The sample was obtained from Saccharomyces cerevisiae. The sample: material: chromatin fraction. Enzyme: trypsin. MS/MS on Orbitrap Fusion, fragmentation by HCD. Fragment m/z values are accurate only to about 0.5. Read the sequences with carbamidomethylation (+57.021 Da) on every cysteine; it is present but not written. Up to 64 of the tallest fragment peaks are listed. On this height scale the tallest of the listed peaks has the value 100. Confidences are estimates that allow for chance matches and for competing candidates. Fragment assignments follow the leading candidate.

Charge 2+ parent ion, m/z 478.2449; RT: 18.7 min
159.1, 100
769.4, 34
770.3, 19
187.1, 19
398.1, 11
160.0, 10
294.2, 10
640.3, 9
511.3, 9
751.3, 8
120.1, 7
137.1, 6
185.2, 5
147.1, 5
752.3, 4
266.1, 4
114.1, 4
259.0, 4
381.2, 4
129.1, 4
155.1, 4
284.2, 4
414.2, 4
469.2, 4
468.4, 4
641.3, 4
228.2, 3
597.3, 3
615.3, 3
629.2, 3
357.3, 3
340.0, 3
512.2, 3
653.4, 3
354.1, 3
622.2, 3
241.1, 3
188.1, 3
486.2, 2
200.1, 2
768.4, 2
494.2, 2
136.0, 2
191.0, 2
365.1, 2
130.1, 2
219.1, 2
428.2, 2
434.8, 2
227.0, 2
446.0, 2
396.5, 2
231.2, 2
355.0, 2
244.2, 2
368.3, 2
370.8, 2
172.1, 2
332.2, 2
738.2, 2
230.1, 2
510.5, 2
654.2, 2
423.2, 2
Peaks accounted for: [(155.1, "y1"), (284.2, "y2"), (398.1, "y3"), (511.3, "y4"), (640.3, "y5"), (769.4, "y6"), (187.1, "b2"), (137.1, "y1-H2O"), (266.1, "y2-H2O"), (381.2, "y3-NH3"), (494.2, "y4-NH3"), (751.3, "y6-H2O"), (159.1, "a2"), (512.2, "y4 isotope"), (641.3, "y5 isotope"), (770.3, "y6 isotope")]
Likeliest peptide: SVEELNEK[Label:13C(6)15N(2)]
Confidence in the match: 99%
Close rivals: -
Modified residues: a heavy SILAC label on K8
Chemical formula: C33[13C]6H66N8[15N]2O17
Calculated mass: 954.4749 Da
Cleavages seen: 6 of 7
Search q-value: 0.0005
From protein: Adenine deaminase (AAH1, P53909)
Location: 46-53
Organism: Saccharomyces cerevisiae
Neutral mass: 954.475 Da
Residues the ladder does not order: S1-V2